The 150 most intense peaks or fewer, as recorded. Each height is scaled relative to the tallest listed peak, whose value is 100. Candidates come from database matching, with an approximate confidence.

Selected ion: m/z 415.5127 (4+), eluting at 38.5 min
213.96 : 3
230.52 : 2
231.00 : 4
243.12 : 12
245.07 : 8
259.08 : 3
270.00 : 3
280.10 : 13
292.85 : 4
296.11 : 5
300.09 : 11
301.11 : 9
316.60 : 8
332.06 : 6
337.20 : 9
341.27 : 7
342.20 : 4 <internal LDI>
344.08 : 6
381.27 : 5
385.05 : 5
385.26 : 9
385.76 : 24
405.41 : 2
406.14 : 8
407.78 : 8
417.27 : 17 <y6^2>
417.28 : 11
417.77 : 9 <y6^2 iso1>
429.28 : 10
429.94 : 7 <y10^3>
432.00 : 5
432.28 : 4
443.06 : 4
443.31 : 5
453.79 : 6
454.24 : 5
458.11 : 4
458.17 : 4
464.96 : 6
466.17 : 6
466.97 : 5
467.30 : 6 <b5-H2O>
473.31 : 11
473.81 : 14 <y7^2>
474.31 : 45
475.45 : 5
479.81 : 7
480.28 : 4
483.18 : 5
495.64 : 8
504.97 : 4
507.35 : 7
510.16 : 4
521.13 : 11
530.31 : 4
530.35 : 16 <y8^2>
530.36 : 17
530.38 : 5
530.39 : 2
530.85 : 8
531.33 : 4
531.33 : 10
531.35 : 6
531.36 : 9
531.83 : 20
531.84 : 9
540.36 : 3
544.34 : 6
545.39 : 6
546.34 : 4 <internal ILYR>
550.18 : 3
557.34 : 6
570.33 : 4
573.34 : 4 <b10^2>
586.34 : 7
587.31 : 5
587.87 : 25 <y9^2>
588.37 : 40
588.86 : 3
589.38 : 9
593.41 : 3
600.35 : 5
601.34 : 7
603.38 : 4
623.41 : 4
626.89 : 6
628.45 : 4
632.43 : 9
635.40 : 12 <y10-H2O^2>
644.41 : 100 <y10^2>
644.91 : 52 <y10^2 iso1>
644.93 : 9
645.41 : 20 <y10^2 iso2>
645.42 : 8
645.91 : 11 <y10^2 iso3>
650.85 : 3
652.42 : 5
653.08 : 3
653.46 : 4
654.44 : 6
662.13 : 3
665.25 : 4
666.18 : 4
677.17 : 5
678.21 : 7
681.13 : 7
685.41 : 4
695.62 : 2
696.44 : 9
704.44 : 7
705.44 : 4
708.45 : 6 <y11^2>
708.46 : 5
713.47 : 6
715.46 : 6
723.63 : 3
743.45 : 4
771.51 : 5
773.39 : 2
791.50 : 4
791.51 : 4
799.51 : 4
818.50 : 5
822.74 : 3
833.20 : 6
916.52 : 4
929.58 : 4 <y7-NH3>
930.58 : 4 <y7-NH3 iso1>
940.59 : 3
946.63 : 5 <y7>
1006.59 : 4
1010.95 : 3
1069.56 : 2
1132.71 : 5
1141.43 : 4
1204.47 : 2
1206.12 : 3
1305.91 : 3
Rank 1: GVSKLDILYRRLLL [fairly confident, 90%]
Elemental formula: C77H135N21O19; Theoretical neutral mass: 1658.0243 Da; Error: -1.6 ppm; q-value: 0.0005; Protein: Protein ABHD18 (Abhd18, Q8C1A9); Observed mass: 1658.022 Da; Residues the ladder does not order: G1-S3, Y9-R10, R11-L14

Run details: Organism of origin: Mus musculus. Recorded for this sample: material: kidney; extract: endogenous peptide extract. Which protease was used? None; the peptides were measured undigested. Instrument = timsTOF HT.